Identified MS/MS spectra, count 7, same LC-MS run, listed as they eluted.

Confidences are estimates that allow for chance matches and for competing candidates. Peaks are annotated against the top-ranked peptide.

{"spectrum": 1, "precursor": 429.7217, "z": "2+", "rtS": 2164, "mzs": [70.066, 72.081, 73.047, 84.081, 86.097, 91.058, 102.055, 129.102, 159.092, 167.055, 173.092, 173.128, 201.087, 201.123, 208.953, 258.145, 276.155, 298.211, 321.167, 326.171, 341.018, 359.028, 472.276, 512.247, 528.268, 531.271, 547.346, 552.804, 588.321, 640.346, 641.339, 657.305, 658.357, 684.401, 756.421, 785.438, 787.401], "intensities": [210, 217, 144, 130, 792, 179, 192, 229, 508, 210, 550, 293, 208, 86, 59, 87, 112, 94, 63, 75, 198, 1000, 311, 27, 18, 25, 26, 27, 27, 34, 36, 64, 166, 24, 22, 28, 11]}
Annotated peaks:
mz,ion
276.155,y2+
472.276,y4+
658.357,y5+
787.401,y6+
201.087,b2+
129.102,y1-H2O+
258.145,y2-H2O+
640.346,y5-H2O+
321.167,y5-NH3++
173.092,a2+
326.171,PVE internal
512.247,EWPV internal
70.066,imm. P
72.081,imm. V
84.081,imm. K-NH3
102.055,imm. E
159.092,imm. W
Putative peptide: AEWPVEK
Match confidence: high
Not ruled out: none found
Monoisotopic mass: 857.4283 Da; Precursor mass error: +0.6 ppm; Bond coverage: 4 of 6; Protein's organism: Mus musculus; Measured neutral mass: 857.429 Da; Residues the ladder does not order: P4-V5, E6-K7

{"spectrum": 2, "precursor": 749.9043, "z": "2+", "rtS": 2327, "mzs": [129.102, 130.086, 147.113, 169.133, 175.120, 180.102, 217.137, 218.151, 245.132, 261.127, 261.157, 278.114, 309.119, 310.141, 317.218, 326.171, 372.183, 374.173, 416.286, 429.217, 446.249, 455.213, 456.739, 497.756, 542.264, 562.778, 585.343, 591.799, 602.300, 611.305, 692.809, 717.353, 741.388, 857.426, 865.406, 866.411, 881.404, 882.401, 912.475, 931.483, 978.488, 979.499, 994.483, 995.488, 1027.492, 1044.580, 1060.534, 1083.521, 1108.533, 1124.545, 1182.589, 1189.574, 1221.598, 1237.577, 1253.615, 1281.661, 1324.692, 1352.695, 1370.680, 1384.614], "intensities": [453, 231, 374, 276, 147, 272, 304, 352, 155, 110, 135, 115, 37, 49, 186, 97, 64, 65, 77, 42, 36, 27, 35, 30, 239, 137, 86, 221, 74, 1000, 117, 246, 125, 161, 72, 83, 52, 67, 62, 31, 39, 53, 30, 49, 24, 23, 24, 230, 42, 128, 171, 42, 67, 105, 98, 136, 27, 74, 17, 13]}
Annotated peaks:
mz,ion
147.113,y1+
218.151,y2+
317.218,y3+
416.286,y4+
857.426,b8+
429.217,b8++
1083.521,b10+
542.264,b10++
1182.589,b11+
591.799,b11++
1281.661,b12+
1352.695,b13+
129.102,y1-H2O+
130.086,y1-NH3+
1324.692,y13-H2O+
741.388,parent-NH3++
326.171,PEV internal
Putative peptide: RPGQSPFSPEVVAK
Match confidence: fairly high
Not ruled out: none found
Monoisotopic mass: 1497.7940 Da; Precursor mass error: +0.0 ppm; Bond coverage: 5 of 13; Protein's organism: Mus musculus; Measured neutral mass: 1497.794 Da; Residues the ladder does not order: R1-S8, P9-E10

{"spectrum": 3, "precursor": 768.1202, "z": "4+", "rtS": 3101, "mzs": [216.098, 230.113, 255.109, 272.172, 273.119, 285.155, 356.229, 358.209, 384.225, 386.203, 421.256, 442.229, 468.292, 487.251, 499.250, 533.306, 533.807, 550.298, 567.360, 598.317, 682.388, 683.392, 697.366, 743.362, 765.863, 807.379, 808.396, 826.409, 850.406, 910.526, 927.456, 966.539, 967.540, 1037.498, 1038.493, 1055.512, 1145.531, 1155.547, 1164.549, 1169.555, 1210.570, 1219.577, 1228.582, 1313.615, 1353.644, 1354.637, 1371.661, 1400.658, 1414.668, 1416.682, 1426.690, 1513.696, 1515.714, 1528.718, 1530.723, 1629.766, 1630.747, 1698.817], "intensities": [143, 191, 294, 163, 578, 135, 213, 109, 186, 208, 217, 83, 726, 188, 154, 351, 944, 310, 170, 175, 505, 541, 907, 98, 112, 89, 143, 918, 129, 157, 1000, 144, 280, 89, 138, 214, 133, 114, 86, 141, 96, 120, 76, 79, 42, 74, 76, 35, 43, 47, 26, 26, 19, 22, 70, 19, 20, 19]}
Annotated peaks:
mz,ion
421.256,y3+
550.298,y4+
697.366,y5+
826.409,y6+
927.456,y7+
1055.512,y8+
1169.555,y9+
1371.661,y11+
273.119,b3+
386.203,b4+
487.251,b5+
743.362,b7+
1416.682,b13+
1530.723,b14+
765.863,b14++
1698.817,b16+
808.396,y6-H2O+
1037.498,y8-H2O+
1038.493,y8-NH3+
1353.644,y11-H2O+
1354.637,y11-NH3+
1219.577,y21-NH3++
255.109,b3-H2O+
1155.547,b11-H2O+
1513.696,b14-NH3+
358.209,a4+
216.098,SQ internal
230.113,TQ internal
Putative peptide: GSQITQQSTNQSRNPATTNQTEFERVF
Match confidence: high
Not ruled out: none found
Monoisotopic mass: 3068.4548 Da; Precursor mass error: -1.0 ppm; Bond coverage: 14 of 26; Protein's organism: Mus musculus; Measured neutral mass: 3068.452 Da; Residues the ladder does not order: G1-Q3, S8-R13, P15-A16, R25-F27

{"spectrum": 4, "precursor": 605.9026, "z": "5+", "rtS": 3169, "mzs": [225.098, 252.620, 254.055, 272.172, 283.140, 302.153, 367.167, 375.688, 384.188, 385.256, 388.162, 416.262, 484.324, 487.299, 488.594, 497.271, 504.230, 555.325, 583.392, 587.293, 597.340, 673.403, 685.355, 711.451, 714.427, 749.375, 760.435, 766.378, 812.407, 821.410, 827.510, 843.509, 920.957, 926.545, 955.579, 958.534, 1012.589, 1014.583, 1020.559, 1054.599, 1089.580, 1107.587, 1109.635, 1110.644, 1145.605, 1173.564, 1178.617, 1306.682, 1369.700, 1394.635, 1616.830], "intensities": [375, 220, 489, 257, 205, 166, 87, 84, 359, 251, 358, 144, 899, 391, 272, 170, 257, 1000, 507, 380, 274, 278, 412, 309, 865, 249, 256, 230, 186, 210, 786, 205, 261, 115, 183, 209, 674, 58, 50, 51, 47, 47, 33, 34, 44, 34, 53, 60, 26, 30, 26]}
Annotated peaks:
mz,ion
673.403,y6+
843.509,y8+
958.534,y9+
766.378,y14++
367.167,b4+
504.230,b5+
252.620,b5++
302.153,b6++
375.688,b7++
821.410,b8+
1054.599,y10-NH3+
Putative peptide: HGATHVFASKESEITDEDIDGILERGAK
Match confidence: fairly high
Not ruled out: none found
Monoisotopic mass: 3024.4789 Da; Precursor mass error: -0.7 ppm; Bond coverage: 9 of 27; Protein's organism: Mus musculus; Measured neutral mass: 3024.477 Da; Residues the ladder does not order: H1-T4, S9-I14, T15-I19, G21-I22, L23-K28
Probably mixed in: SHYFPGSLRQPVQGSAQVVIPR, 4+, precursor 606.58. Ions: b2+ 225.098, y2+ 272.172, y3+ 385.256, b3+ 388.162, y4+ 484.324, y5+ 583.392, y6+ 711.451, y9+ 926.545, b12+ 1369.700

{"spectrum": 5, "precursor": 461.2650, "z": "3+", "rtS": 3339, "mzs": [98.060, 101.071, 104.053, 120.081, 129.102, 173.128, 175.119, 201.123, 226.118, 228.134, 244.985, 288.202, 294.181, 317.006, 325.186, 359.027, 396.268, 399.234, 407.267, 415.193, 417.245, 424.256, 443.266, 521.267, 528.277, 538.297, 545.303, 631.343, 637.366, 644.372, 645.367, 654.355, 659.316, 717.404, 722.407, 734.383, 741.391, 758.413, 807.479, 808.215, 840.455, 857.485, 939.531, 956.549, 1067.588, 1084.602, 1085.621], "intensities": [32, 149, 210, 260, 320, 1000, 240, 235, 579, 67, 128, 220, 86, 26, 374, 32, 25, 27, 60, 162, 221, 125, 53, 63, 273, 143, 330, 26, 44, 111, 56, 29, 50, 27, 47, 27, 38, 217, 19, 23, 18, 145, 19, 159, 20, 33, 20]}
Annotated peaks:
mz,ion
175.119,y1+
288.202,y2+
417.245,y3+
545.303,y4+
644.372,y5+
758.413,y6+
857.485,y7+
956.549,y8+
1084.602,y9+
201.123,b2+
399.234,y3-H2O+
528.277,y4-NH3+
741.391,y6-NH3+
840.455,y7-NH3+
939.531,y8-NH3+
1067.588,y9-NH3+
173.128,a2+
226.118,PQ internal
228.134,QV internal
325.186,VPQ internal
424.256,VPQV internal
538.297,PQVVN internal
637.366,PQVVNV internal
101.071,imm. Q
Putative peptide: TVPQVVNVQELR
Match confidence: high
Not ruled out: none found
Monoisotopic mass: 1380.7725 Da; Precursor mass error: +0.5 ppm; Bond coverage: 10 of 11; Protein's organism: Mus musculus; Measured neutral mass: 1380.773 Da; Residues the ladder does not order: T1-V2
Probably mixed in: REEIMESVLFK, 3+, precursor 460.91. Ions: y2+ 294.181, y3+ 407.267, b3+ 415.193, b5+ 659.316, y6+ 722.407

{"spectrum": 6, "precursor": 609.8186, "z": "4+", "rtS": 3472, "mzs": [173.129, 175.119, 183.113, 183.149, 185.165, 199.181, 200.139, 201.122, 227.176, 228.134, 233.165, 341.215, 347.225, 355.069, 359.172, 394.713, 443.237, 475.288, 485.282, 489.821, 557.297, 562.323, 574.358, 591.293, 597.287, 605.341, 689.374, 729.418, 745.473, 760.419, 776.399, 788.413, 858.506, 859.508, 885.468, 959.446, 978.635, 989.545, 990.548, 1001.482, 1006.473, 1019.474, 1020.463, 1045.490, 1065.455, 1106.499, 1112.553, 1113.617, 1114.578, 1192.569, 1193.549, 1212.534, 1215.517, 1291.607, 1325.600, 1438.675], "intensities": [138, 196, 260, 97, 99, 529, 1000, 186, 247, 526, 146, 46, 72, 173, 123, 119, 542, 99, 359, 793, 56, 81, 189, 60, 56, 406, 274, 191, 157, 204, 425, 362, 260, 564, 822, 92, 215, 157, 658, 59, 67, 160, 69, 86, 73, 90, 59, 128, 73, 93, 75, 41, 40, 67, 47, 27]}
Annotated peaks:
mz,ion
562.323,y5+
788.413,y7+
394.713,y7++
885.468,y8+
443.237,y8++
227.176,b2+
1045.490,b9+
1192.569,b10+
776.399,b13++
199.181,a2+
Putative peptide: LLEEEKSTDFVFIPPEGKETK
Match confidence: fairly high
Not ruled out: none found
Monoisotopic mass: 2435.2472 Da; Precursor mass error: -0.8 ppm; Bond coverage: 6 of 20; Protein's organism: Mus musculus; Measured neutral mass: 2435.245 Da; Residues the ladder does not order: E3-D9, V11-I13, P15-E16, G17-K21
Probably mixed in: NLMNAVVQTVK, 2+, precursor 608.84. Ions: b2+ 228.134, b3+ 359.172, y4+ 475.288, y5+ 574.358, y8+ 858.506, y9+ 989.545

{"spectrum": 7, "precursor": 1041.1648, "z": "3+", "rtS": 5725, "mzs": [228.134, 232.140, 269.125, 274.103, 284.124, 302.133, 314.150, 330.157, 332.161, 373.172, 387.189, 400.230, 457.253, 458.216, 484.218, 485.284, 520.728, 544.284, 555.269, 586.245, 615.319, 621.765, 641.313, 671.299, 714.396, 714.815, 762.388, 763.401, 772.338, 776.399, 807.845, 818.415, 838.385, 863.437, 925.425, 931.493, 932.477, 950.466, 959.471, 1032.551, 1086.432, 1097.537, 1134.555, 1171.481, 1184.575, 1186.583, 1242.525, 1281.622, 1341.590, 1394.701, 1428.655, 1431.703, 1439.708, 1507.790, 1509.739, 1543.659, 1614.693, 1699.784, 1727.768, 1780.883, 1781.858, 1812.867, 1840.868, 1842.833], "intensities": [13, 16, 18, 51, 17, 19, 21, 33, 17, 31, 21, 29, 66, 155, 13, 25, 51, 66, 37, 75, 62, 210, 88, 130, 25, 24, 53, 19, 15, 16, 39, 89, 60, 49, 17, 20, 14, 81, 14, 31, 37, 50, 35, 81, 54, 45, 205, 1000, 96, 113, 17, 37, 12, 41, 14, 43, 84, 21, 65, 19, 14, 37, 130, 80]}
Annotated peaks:
mz,ion
232.140,y2+
400.230,y4+
457.253,y5+
544.284,y6+
615.319,y7+
762.388,y8+
863.437,y9+
950.466,y10+
1097.537,y11+
1184.575,y12+
1281.622,y13+
641.313,y13++
1394.701,y14+
1507.790,y15+
1780.883,y18+
330.157,b2+
458.216,b3+
555.269,b4+
838.385,b7+
925.425,b8+
520.728,b9++
1171.481,b10+
586.245,b10++
1242.525,b11+
621.765,b11++
1341.590,b12+
671.299,b12++
714.815,b13++
1543.659,b14+
1614.693,b15+
807.845,b15++
1727.768,b16+
1840.868,b17+
1699.784,a16+
1812.867,a17+
274.103,GES internal
284.124,PGE internal
302.133,VSD internal
314.150,PSF-H2O internal
332.161,PSF internal
373.172,AVSD internal
387.189,SDAL internal
Putative peptide: [Acetyl]-MRQPPGESDMAVSDALLPSFSTFASGPAGR
Match confidence: high
Not ruled out: none found
Monoisotopic mass: 3120.4645 Da; Precursor mass error: +2.6 ppm; Bond coverage: 24 of 29; Protein's organism: Mus musculus; Measured neutral mass: 3120.473 Da; Residues the ladder does not order: M1-R2, P5-E7, P27-A28, G29-R30

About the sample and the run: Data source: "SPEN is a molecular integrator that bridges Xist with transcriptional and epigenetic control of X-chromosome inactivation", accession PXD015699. Biological source: Mus musculus. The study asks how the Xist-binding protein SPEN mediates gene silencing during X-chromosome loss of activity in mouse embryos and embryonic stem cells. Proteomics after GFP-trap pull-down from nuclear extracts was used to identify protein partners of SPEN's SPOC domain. Sample conditions: material: nuclear extract; extract: GFP-trap immunoprecipitate. Protease for the digest: trypsin. Precursors were fragmented using HCD; instrument: Q Exactive HF-X.